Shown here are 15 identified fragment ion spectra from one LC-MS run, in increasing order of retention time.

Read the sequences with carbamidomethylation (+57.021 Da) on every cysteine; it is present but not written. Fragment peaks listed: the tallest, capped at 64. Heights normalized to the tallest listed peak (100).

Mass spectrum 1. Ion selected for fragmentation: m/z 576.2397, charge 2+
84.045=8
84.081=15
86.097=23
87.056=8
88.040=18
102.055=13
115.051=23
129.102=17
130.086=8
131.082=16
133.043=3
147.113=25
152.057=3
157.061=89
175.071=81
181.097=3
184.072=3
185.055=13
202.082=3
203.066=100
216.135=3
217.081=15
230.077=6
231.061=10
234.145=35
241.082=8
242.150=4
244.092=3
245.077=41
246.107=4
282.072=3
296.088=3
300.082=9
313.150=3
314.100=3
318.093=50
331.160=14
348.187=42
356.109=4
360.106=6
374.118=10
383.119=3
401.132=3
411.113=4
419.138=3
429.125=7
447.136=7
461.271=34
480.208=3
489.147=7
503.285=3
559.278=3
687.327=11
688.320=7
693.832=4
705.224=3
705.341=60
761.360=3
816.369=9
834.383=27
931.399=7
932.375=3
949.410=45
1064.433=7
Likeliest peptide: SDDEEDLNSK (99%)
Fragment annotation: {"imm. E-18": 84.05, "imm. K-17": 84.08, "imm. L/I": 86.10, "imm. N": 87.06, "imm. D": 88.04, "imm. E": 102.06, "y1-18": 129.10, "y1-17": 130.09, "y1": 147.11, "a2": 175.07, "int NS-18": 184.07, "b2-18": 185.06, "int NS": 202.08, "b2": 203.07, "y2-18": 216.14, "int DE-28": 217.08, "int DD": 231.06, "y2": 234.15, "int DE": 245.08, "b3-18": 300.08, "b3": 318.09, "y3-17": 331.16, "y3": 348.19, "int DEE-18": 356.11, "int DDE": 360.11, "int DEE": 374.12, "a4": 419.14, "b4-18": 429.13, "b4": 447.14, "y4": 461.27, "int DDEE": 489.15, "y6-18": 687.33, "y6-17": 688.32, "y6": 705.34, "y7-18": 816.37, "y7": 834.38, "y8-18": 931.40, "y8-17": 932.38, "y8": 949.41, "y9": 1064.43}

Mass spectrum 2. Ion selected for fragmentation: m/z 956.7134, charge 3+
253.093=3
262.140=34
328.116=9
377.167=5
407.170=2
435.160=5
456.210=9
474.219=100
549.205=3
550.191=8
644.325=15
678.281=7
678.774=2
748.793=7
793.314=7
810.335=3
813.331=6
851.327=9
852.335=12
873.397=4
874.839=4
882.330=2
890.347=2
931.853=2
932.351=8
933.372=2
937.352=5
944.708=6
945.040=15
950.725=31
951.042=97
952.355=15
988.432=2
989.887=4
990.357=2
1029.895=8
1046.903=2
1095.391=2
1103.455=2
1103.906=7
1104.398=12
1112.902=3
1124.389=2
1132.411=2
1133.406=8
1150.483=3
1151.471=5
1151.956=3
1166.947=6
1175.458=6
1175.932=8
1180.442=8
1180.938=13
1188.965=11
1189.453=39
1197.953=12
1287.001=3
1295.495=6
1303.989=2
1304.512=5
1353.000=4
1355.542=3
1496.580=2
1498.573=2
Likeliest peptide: QADHDKDGKGDACDHDDDNDGIPDDK (90%)
Fragment annotation: {"int DH": 253.09, "y2": 262.14, "int PDD": 328.12, "y3": 377.17, "b4-17": 435.16, "y4-18": 456.21, "y4": 474.22, "b5-18": 549.21, "b5-17": 550.19, "y6": 644.33, "y12^2": 678.28, "b14-17^2": 748.79, "b7-17": 793.31, "b7": 810.34, "y15^2": 851.33, "y8": 873.40, "b16-17^2": 874.84, "y24^3": 890.35, "b17-18^2": 931.85, "b17-17^2": 932.35, "y17^2": 937.35, "precursor-18^3": 950.73, "precursor-17^3": 951.04, "y9": 988.43, "y19^2": 1029.90, "y10": 1103.46, "b20-18^2": 1103.91, "b20-17^2": 1104.40, "b20^2": 1112.90, "b21-18^2": 1132.41, "b11-17": 1150.48, "y21^2": 1151.47, "b22-18^2": 1188.97, "b22-17^2": 1189.45, "b22^2": 1197.95, "b24-17^2": 1295.50, "b24^2": 1303.99, "b25-17^2": 1353.00, "y12": 1355.54, "b14-17": 1496.58}

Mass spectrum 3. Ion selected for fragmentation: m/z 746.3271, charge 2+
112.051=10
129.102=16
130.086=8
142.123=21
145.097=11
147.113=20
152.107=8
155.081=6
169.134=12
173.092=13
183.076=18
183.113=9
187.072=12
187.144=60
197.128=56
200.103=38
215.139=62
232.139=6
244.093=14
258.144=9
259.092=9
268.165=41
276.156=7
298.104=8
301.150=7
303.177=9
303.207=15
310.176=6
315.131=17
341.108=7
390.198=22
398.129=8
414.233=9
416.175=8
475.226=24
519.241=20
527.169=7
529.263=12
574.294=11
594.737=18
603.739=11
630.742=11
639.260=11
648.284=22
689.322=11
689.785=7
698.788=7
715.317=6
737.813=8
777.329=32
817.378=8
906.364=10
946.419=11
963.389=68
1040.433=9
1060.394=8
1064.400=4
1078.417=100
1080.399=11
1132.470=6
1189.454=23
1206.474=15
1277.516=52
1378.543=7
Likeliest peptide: LTAQDGEEEENEK (99%)
Fragment annotation: {"y1-18": 129.10, "y1-17": 130.09, "int TA-28": 145.10, "y1": 147.11, "int TA-18": 155.08, "int TA": 173.09, "int GE": 187.07, "a2": 187.14, "b2-18": 197.13, "int AQ": 200.10, "b2": 215.14, "int QD": 244.09, "y2-18": 258.14, "int EE": 259.09, "b3-18": 268.17, "y2": 276.16, "int TAQ": 301.15, "int AQD": 315.13, "y3": 390.20, "b4": 414.23, "int TAQD": 416.18, "y4": 519.24, "b5": 529.26, "y10-18^2": 594.74, "y10^2": 603.74, "y11-17^2": 630.74, "y11^2": 639.26, "y5": 648.28, "y12^2": 689.79, "precursor-17^2": 737.81, "y6": 777.33, "y7": 906.36, "y8": 963.39, "y9": 1078.42, "y10-17": 1189.45, "y10": 1206.47, "y11": 1277.52}

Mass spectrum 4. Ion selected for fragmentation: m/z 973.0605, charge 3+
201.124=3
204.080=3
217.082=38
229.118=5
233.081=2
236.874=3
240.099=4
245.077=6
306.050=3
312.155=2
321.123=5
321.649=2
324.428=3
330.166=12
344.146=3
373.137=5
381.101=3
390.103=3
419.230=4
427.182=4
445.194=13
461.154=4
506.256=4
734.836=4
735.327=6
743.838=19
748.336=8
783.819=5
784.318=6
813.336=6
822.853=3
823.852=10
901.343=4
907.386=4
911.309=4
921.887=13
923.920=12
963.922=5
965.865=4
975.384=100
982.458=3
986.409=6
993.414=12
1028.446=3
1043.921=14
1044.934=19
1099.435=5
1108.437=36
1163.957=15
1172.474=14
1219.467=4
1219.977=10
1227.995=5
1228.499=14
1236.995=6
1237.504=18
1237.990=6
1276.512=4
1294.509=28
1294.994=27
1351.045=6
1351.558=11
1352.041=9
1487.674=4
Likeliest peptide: TDLDEQEDESMETTGKDEDENSTGNK (90%)
Fragment annotation: {"int DL-28": 201.12, "b2": 217.08, "int DL": 229.12, "int DE": 245.08, "b3-18": 312.16, "b3": 330.17, "int DLD": 344.15, "int DEQ": 373.14, "b4-18": 427.18, "b4": 445.19, "int EDES": 461.15, "y5": 506.26, "y14^2": 748.34, "y17^2": 921.89, "y18^2": 986.41, "y9": 993.41, "y19^2": 1043.92, "y20-18^2": 1099.44, "y10": 1108.44, "y21-17^2": 1163.96, "y21^2": 1172.47, "y22-18^2": 1228.00, "y22^2": 1237.00, "y23^2": 1294.51, "y24^2": 1351.05, "y24^2 13C": 1351.56}

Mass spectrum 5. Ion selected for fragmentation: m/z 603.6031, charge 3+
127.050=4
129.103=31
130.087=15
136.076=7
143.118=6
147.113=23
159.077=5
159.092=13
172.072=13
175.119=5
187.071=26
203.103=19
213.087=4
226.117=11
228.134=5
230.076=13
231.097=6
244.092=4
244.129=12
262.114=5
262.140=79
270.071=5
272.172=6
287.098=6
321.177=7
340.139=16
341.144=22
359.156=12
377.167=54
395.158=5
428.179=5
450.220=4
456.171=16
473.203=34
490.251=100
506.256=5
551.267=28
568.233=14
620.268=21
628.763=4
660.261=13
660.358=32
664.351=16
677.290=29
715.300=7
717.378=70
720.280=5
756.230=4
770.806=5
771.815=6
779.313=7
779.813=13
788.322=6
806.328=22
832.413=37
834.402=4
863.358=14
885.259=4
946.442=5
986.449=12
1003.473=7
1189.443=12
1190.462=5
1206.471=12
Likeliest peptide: KDDNFGEGNDGGILDDK (99%)
Fragment annotation: {"y1-18": 129.10, "y1-17": 130.09, "y1": 147.11, "int GE-28": 159.08, "int GN": 172.07, "int GE": 187.07, "b2-18": 226.12, "int GGI": 228.13, "int DN": 230.08, "int GEG": 244.09, "b2": 244.13, "y2": 262.14, "int GND": 287.10, "b3-18": 341.14, "b3": 359.16, "y3": 377.17, "b7-17^2": 395.16, "b4-17": 456.17, "b4": 473.20, "y4": 490.25, "b5": 620.27, "b6-17": 660.26, "y6": 660.36, "b6": 677.29, "y7": 717.38, "b7-18": 788.32, "b7": 806.33, "y8": 832.41, "b8": 863.36, "y9": 946.44, "y10-17": 986.45, "y10": 1003.47, "b12-17": 1189.44, "b12": 1206.47}

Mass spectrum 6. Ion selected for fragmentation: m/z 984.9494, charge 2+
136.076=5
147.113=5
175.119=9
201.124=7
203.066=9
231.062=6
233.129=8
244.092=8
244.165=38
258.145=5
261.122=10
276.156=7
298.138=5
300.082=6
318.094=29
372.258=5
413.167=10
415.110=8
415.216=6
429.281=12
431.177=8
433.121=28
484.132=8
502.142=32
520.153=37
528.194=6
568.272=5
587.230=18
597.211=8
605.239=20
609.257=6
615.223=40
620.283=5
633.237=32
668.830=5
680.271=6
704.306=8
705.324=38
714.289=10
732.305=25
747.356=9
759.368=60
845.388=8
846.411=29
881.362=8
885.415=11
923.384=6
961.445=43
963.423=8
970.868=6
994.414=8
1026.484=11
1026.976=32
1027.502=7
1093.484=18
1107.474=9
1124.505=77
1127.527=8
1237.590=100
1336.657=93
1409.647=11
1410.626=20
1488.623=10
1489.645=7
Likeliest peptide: SDDDSIVLYDCQEGKPK (99%)
Fragment annotation: {"imm. Y": 136.08, "y1": 147.11, "int SI": 201.12, "b2": 203.07, "int DD": 231.06, "y2": 244.17, "b3-18": 300.08, "b3": 318.09, "y3": 372.26, "b4-18": 415.11, "int DSIV": 415.22, "y4": 429.28, "int DDSI": 431.18, "b4": 433.12, "b5-18": 502.14, "b5": 520.15, "a6": 605.24, "b6-18": 615.22, "b6": 633.24, "y11^2": 668.83, "a7": 704.31, "b7-18": 714.29, "b7": 732.31, "b8": 845.39, "y7": 846.41, "y8": 961.45, "y9-17": 1107.47, "y9": 1124.51, "y10": 1237.59, "y11": 1336.66}

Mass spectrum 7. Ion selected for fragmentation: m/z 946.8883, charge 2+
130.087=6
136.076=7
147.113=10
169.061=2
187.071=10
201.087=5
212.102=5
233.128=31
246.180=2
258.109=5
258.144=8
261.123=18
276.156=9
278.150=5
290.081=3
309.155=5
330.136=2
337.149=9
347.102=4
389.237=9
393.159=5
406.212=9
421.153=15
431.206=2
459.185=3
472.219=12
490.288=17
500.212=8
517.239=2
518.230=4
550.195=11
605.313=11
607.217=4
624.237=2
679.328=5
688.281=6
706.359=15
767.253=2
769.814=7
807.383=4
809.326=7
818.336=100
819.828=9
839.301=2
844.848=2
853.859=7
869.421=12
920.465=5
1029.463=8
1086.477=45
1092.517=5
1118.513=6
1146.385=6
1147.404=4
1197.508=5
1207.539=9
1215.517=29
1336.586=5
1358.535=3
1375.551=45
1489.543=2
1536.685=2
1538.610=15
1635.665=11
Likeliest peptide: EGAPYCEGCYTDTLEK (99%)
Fragment annotation: {"y1-17": 130.09, "imm. Y": 136.08, "y1": 147.11, "b2-18": 169.06, "b2": 187.07, "int PY-28": 233.13, "b3": 258.11, "y2-18": 258.14, "int PY": 261.12, "y2": 276.16, "int CE": 290.08, "b4-18": 337.15, "int CEG": 347.10, "y3": 389.24, "int PYC": 421.15, "y4": 490.29, "b5-18": 500.21, "b5": 518.23, "int PYCE": 550.20, "y5": 605.31, "int PYCEG": 607.22, "y11^2": 688.28, "y6": 706.36, "int PYCEGC": 767.25, "y12^2": 769.81, "y13-18^2": 809.33, "y13^2": 818.34, "y14-18^2": 844.85, "y14^2": 853.86, "y7": 869.42, "y8": 1029.46, "y9": 1086.48, "y10-18": 1197.51, "y10": 1215.52, "y11-17": 1358.54, "y11": 1375.55, "y12": 1538.61, "y13": 1635.67}

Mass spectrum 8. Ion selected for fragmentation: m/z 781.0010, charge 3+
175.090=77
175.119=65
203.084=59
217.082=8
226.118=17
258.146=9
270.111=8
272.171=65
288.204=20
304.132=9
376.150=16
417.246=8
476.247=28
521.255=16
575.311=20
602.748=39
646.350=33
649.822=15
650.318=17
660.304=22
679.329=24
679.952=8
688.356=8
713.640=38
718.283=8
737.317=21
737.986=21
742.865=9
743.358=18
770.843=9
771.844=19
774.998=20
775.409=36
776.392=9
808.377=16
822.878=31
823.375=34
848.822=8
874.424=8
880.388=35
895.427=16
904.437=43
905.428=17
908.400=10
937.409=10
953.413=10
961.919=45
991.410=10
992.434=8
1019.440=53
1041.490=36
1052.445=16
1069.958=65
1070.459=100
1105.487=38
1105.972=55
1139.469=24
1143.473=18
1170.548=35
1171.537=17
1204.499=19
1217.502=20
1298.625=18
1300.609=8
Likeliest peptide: MATDYDCWKEHEEAVSVDR (99%)
Fragment annotation: {"a2": 175.09, "y1": 175.12, "b2": 203.08, "int TD": 217.08, "int KE": 258.15, "b3": 304.13, "y4": 476.25, "y9^2": 521.26, "y5": 575.31, "y6": 646.35, "y11^2": 649.82, "y11^2 13C": 650.32, "y17^3": 713.64, "y18^3": 737.32, "y12^2": 742.87, "precursor-18^3": 775.00, "y7": 775.41, "y13^2": 822.88, "y13^2 13C": 823.38, "y14^2": 880.39, "y8": 904.44, "y15-17^2": 953.41, "y15^2": 961.92, "y16^2": 1019.44, "y9": 1041.49, "y17^2": 1069.96, "y17^2 13C": 1070.46, "y18^2": 1105.49, "y10": 1170.55, "y11": 1298.63}

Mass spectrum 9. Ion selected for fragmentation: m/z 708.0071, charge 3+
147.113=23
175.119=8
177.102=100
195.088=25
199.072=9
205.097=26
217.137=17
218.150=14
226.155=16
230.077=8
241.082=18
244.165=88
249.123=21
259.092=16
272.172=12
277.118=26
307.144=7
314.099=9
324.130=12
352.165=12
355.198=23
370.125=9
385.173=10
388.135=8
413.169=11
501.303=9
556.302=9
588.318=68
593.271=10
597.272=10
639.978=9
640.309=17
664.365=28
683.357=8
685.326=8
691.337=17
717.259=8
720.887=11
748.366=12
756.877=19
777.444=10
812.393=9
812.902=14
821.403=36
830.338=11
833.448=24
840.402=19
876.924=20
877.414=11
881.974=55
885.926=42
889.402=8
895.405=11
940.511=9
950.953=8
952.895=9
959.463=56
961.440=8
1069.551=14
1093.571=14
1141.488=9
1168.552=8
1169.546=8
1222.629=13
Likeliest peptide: GFFEEEEGKEYIYKEPK (99%)
Fragment annotation: {"y1": 147.11, "a2": 177.10, "b2": 205.10, "y2-18": 226.16, "int EE-18": 241.08, "y2": 244.17, "int FE-28": 249.12, "int EE": 259.09, "int FE": 277.12, "b3": 352.17, "y3-18": 355.20, "int EEE-18": 370.13, "int EEE": 388.14, "y4": 501.30, "y15^3": 639.98, "y15^3 13C": 640.31, "y5": 664.37, "y11-18^2": 683.36, "y12-17^2": 748.37, "y12^2": 756.88, "y6": 777.44, "y13-18^2": 812.39, "y13^2": 821.40, "y14-18^2": 876.92, "y14-17^2": 877.41, "y14^2": 885.93, "y7": 940.51, "y15-17^2": 950.95, "y15^2": 959.46, "y8": 1069.55}

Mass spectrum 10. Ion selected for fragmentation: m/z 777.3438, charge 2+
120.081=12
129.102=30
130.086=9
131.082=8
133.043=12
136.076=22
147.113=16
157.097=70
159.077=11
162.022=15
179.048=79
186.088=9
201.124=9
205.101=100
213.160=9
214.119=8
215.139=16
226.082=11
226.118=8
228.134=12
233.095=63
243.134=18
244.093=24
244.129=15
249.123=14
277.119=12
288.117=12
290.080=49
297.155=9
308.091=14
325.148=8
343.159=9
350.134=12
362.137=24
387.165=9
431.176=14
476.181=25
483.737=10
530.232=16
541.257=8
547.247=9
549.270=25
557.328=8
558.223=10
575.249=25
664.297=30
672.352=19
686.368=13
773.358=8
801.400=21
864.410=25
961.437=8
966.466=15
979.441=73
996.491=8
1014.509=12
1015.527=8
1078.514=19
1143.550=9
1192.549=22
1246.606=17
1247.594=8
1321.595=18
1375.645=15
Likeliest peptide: TMENVDSLDKLEC (99%)
Fragment annotation: {"imm. C(cam)": 133.04, "y1": 179.05, "int SL": 201.12, "a2": 205.10, "int NV": 214.12, "int LE-28": 215.14, "int EN-18": 226.08, "b2": 233.10, "int LE": 243.13, "int EN": 244.09, "int DK": 244.13, "y2-18": 290.08, "y2": 308.09, "int ENV": 343.16, "b3": 362.14, "int DSLD": 431.18, "b4": 476.18, "y4": 549.27, "b5-17": 558.22, "b5": 575.25, "y5": 664.30, "y7": 864.41, "y8-18": 961.44, "y8": 979.44, "y9": 1078.51, "y10": 1192.55, "b11": 1246.61, "y11": 1321.60, "b12": 1375.65}

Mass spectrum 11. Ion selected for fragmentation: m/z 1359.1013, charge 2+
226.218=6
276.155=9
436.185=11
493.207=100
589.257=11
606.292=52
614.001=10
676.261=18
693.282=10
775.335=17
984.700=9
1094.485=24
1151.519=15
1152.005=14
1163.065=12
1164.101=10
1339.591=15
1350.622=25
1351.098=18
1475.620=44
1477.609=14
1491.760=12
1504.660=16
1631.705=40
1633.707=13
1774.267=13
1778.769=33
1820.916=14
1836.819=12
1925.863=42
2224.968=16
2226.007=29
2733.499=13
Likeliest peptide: ANTEGGYVFFGVHDETCQVIGCEK (90%)
Fragment annotation: {"y2": 276.16, "y3": 436.19, "y4": 493.21, "y5-17": 589.26, "y5": 606.29, "b7-17": 676.26, "b7": 693.28, "b8-17": 775.34, "y9": 1094.49, "y20^2": 1151.52, "y12": 1475.62, "y14": 1631.71, "y15": 1778.77, "y16": 1925.86, "b20": 2224.97}

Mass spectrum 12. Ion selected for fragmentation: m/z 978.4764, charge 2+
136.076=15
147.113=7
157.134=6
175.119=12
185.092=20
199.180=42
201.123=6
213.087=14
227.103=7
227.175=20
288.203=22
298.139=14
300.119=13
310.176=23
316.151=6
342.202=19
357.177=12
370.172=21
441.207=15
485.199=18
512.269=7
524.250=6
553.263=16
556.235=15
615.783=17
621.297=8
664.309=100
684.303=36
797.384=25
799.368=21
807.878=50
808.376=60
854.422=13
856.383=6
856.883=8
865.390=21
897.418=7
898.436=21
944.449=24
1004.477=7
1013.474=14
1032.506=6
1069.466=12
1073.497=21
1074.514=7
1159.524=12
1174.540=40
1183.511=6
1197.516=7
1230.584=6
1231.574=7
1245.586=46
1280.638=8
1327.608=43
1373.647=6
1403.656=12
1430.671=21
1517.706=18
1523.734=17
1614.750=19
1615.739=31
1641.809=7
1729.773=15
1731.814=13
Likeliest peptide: IIDPSGQATEFIMNEYK (99%)
Fragment annotation: {"imm. Y": 136.08, "y1": 147.11, "int PS": 185.09, "a2": 199.18, "int DP": 213.09, "b2": 227.18, "int DPS": 300.12, "y2": 310.18, "b3": 342.20, "int PSGQ": 370.17, "int PSGQA": 441.21, "y4": 553.26, "y5": 684.30, "y6": 797.38, "y14-17^2": 799.37, "y14^2": 807.88, "y14^2 13C": 808.38, "y15-18^2": 856.38, "y15-17^2": 856.88, "y15^2": 865.39, "y7": 944.45, "y8": 1073.50, "y9": 1174.54, "y10": 1245.59, "y11": 1373.65, "y12": 1430.67, "y14": 1614.75, "y15": 1729.77}

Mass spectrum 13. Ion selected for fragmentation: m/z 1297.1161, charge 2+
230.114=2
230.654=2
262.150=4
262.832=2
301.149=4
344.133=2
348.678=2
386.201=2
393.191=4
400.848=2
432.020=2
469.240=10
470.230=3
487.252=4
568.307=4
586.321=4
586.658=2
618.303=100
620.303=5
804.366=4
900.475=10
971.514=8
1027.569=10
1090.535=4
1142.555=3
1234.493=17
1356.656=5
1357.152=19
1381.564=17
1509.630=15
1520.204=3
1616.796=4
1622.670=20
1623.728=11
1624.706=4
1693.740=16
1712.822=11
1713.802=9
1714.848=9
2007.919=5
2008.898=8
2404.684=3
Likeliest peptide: SVTQAVSNLALQFGEEDADPGAMSR (90%)
Fragment annotation: {"int TQ": 230.11, "y2": 262.15, "int TQA": 301.15, "int QAVS": 386.20, "y3": 393.19, "b5-18": 469.24, "b5-17": 470.23, "b5": 487.25, "b6-18": 568.31, "b6": 586.32, "y6": 618.30, "y8": 804.37, "b9": 900.48, "b10": 971.51, "y12": 1234.49, "y13": 1381.56, "y14": 1509.63, "y16": 1693.74, "y19": 2007.92}

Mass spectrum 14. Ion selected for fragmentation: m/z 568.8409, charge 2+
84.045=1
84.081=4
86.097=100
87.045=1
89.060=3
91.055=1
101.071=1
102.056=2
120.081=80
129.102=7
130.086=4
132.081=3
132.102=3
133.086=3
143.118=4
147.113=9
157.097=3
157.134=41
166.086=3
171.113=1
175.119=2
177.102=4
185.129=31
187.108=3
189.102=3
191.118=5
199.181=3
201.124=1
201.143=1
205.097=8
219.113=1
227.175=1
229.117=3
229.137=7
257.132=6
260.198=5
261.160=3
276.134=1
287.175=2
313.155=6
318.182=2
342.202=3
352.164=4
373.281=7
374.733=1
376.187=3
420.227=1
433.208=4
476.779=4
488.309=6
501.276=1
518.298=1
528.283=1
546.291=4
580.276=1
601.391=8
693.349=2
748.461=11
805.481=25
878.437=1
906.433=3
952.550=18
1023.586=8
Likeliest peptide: LAFGFLDLLK (99%)
Fragment annotation: {"imm. K-17": 84.08, "imm. L/I": 86.10, "imm. F": 120.08, "y1-18": 129.10, "y1-17": 130.09, "y1": 147.11, "a2": 157.13, "int FG-28": 177.10, "b2": 185.13, "int AF-28": 191.12, "int LL-28": 199.18, "int LD-28": 201.12, "int FG": 205.10, "int AF": 219.11, "int LL": 227.18, "int LD": 229.12, "y2": 260.20, "int FL": 261.16, "int AFG": 276.13, "int GFL": 318.18, "int LDL": 342.20, "int FGF": 352.16, "y3": 373.28, "y6^2": 374.73, "int FLD": 376.19, "int GFLD": 433.21, "y8^2": 476.78, "y4": 488.31, "y5": 601.39, "y6": 748.46, "y7": 805.48, "y8": 952.55, "y9": 1023.59}

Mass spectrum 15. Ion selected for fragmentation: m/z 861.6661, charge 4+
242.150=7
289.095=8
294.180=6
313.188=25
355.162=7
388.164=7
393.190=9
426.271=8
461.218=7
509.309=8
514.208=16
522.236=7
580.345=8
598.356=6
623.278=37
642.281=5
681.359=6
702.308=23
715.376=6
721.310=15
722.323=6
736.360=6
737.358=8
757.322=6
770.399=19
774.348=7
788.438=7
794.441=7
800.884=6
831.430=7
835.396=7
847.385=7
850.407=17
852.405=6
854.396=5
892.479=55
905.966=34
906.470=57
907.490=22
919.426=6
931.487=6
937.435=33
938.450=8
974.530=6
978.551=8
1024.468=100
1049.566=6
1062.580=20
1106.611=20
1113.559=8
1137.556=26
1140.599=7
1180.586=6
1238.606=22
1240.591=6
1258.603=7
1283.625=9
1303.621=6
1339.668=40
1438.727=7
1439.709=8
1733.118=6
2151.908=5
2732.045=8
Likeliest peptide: VVNLTAGDPAETDYTAVGCAVTTISSNLTEMSR (99%)
Fragment annotation: {"int GCA": 289.10, "b3": 313.19, "int AVGC": 388.16, "y3": 393.19, "b4": 426.27, "b5-18": 509.31, "y4": 522.24, "b6-18": 580.35, "b6": 598.36, "y5": 623.28, "y6": 736.36, "b8": 770.40, "y15^2": 835.40, "y7": 850.41, "y8-18": 919.43, "y8": 937.44, "y9": 1024.47, "y10": 1137.56, "y11": 1238.61, "b13": 1283.63, "y12": 1339.67, "y13": 1438.73}

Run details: Material from Homo sapiens was analysed. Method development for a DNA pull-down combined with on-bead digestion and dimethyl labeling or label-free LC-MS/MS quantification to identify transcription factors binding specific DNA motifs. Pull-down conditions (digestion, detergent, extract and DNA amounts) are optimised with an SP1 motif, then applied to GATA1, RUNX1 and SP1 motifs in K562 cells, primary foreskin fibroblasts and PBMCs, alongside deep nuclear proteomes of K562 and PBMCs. Sample details: material: peripheral blood mononuclear cell nuclear extract; treatment: none (nuclear proteome); extract: nuclear extract, FASP digest; method: label-free, SAX fractionation; fraction: SAX pH 3. How were the ions fragmented? By HCD.